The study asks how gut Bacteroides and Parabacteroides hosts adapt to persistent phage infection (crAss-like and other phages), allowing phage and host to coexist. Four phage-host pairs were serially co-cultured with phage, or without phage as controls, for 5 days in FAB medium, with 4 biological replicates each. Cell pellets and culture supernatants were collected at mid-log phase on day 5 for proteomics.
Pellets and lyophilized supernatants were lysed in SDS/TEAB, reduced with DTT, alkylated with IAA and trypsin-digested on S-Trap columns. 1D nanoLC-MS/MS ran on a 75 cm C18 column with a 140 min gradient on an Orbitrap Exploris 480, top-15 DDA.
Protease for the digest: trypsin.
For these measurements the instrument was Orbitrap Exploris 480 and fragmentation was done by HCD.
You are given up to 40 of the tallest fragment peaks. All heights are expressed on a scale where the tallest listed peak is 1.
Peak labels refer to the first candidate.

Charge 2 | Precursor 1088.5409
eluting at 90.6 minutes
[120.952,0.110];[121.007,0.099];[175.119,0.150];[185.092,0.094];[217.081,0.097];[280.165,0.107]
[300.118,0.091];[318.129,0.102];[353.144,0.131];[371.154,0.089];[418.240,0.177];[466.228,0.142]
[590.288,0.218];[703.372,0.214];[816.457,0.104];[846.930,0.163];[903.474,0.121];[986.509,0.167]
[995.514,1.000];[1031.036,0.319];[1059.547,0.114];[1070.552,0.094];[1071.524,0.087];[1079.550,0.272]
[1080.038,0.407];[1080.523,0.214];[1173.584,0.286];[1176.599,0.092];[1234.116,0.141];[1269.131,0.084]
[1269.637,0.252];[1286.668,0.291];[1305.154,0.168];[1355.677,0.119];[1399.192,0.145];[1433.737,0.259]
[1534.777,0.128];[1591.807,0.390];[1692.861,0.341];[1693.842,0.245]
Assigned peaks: 175.119: y1 +R | 418.240: y3 +KD | 590.288: y5 +GD | 703.372: y6 +L | 816.457: y7 +I | 1059.547: y9 +NE | 1173.584: y10 +N | 1286.668: y11 +L | 1433.737: y12 +F | 1534.777: y13 +T | 1591.807: y14 +G | 1692.861: y15 +T | 846.930: y15 2+ | 903.474: y16 2+ +L | 995.514: y18 2+ +PS | 1031.036: y19 2+ +A | 371.154: b4 | 1269.637: y11-NH3 | 986.509: y18-H2O 2+ | 353.144: b4-H2O | 466.228: b5-H2O | 1079.550: precursor-H2O 2+ | 1080.038: precursor-NH3 2+ | 185.092: int PS
Putative IDs:
  DAPSLTGTFLNNEILGDKDR (very strong)
Modified residues: none
Formula: C93H150N26O34
Precursor error: -6.2 ppm
Explained intensity: 74%
Backbone bonds with an ion: 15 of 19
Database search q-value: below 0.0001
Order not shown by the fragments: P3-S4, N12-E13, G16-D17, K18-D19